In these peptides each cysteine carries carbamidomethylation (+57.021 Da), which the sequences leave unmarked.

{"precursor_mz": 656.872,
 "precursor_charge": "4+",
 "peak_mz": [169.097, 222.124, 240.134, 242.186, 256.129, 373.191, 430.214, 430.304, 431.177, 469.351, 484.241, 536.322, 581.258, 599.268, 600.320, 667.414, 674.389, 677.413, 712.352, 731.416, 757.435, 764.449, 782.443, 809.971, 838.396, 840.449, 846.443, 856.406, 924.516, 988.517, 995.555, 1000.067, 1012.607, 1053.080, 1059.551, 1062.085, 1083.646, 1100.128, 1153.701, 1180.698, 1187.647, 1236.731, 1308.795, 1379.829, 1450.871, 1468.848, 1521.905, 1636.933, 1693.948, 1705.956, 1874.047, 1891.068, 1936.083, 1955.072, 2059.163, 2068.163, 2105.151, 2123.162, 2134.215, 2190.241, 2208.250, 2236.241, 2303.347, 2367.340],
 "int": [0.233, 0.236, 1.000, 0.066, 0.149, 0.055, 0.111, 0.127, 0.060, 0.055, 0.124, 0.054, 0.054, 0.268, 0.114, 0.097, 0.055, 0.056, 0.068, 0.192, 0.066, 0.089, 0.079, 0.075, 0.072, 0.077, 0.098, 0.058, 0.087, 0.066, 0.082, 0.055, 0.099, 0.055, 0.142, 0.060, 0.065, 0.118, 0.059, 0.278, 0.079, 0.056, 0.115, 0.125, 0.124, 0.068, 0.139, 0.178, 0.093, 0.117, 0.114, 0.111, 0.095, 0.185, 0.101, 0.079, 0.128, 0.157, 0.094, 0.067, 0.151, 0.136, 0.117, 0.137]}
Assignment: EKPASLDDIKKVIKAAADGPM[+15.9949]KGIL
ID confidence: confident
Close rivals: n/a
Mods: oxidation on M21
Monoisotopic mass: 2623.4619 Da
Intensity explained: 51%
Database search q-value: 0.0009
Measured neutral mass: 2623.459 Da
Residues the ladder does not order: E1-K2, S5-L6, I9-K10, K11-I13, P20-M21, K22-L25
Explained peaks: 430.304 = y4, 674.389 = y6, 731.416 = y7, 846.443 = y8, 988.517 = y10, 1059.551 = y11, 1187.647 = y12, 764.449 = y15^2, 1000.067 = y19^2, 1100.128 = y21^2, 757.435 = y22^3, 2367.340 = y23, 856.406 = b8, 667.414 = y7-CH4SO, 782.443 = y8-CH4SO, 924.516 = y10-CH4SO, 995.555 = y11-CH4SO, 1236.731 = y13-CH4SO, 2303.347 = y23-CH4SO, 240.134 = b2-H2O, 169.097 = b3-H2O^2, 838.396 = b8-H2O, 256.129 = PAS internal, 373.191 = PM[+15.9949]K internal, 430.214 = GPM[+15.9949]K internal, 431.177 = SLDD internal, 469.351 = IKKV internal, 484.241 = PASLD internal, 599.268 = PASLDD internal

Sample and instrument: Species sampled: Caenorhabditis elegans. Sample conditions: strain: syp-4::ha(ie29); gfp::cosa-1(meIs8); genotype: HA-tagged SYP-4, GFP-tagged COSA-1; material: meiotic nuclei from germline; time: young adult (48 hours after L1); medium: peptone-enriched nematode growth medium with E. coli OP50; treatment: bait: anti-HA antibody (SYP-4::HA); extract: anti-HA immunoprecipitation, in-gel digestion. Proteolysis: chymotrypsin.